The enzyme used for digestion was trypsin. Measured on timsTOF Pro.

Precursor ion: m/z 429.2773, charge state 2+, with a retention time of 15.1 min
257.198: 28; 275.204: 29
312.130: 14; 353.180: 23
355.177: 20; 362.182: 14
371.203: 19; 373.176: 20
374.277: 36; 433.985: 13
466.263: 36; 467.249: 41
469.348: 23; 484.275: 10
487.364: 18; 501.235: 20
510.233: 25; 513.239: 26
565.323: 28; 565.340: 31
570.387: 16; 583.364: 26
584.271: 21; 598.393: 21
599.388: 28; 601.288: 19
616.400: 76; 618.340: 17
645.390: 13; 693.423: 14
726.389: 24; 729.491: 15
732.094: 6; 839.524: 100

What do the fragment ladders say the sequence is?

For the precursor at m/z 429.2773 in charge state 2+, the neutral mass is 856.540 Da.

From the C-terminus, the y series, with water plus one proton (19.018) as its origin:
y2 275.204: +256.186 = maybe K + K
y3 374.277: +99.073 = V
y4 487.364: +113.087 = L/I
y5 616.400: +129.036 = E
y6 729.491: +113.091 = L/I
From the last y ion up to MH+: 128.06 = Q

The steps fix QLELV<256.186>, where a mass stands for residues that they leave open. L is written for L/I.

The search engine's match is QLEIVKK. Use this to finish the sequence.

Gap 256.186 -> KK (256.190)
Peptide mass: 856.538 Da (calculated).

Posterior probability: 0.98
Fragment assignments: y2-H2O 257.198 | y2 275.204 | b3-H2O 353.180 | y3 374.277 | b4-H2O 466.263 | b4-NH3 467.249 | y4-H2O 469.348 | b4 484.275 | y4 487.364 | b5-H2O 565.340 | y5-H2O 598.393 | y5-NH3 599.388 | y5 616.400 | b6-H2O 693.423 | y6 729.491